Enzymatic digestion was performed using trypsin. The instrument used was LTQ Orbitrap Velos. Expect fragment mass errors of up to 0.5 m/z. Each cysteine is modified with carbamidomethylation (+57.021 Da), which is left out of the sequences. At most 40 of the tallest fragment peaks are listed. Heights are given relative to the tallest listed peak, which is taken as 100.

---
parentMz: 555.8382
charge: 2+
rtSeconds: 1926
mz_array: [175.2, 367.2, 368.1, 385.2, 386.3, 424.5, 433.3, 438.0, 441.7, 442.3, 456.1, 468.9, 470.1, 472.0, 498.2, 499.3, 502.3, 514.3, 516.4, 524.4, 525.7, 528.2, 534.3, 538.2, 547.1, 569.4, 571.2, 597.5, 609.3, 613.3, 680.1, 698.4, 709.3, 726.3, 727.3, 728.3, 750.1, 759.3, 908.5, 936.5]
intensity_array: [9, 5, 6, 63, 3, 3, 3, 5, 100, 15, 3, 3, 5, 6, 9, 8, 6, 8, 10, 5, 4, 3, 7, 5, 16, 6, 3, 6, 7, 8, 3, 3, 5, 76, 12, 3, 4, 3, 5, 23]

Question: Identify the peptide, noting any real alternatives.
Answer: LDRLVEPLR
Confidence in the match: very strong

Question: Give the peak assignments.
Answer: y1 at 175.2 | b3-NH3 at 368.1 | y3 or b3 at 385.2 | y7++ at 441.7 | b4 at 498.2 | y4 at 514.3 | precursor-H2O++ at 547.1 | a5 at 569.4 | b5 at 597.5 | y5 at 613.3 | a6 at 698.4 | y6 or b6 at 726.3 | a8 at 908.5 | b8 at 936.5

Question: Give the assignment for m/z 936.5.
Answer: Peak at m/z 936.5, assigned b8: the first 8 residues (LDRLVEPL), charge 1+.

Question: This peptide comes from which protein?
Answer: Cullin-associated NEDD8-dissociated protein 1 (CAND1, Q86VP6), residues 1142 to 1150.

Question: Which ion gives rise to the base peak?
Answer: The m/z 441.7 peak is y7++, meaning the last 7 residues (RLVEPLR), charge 2+.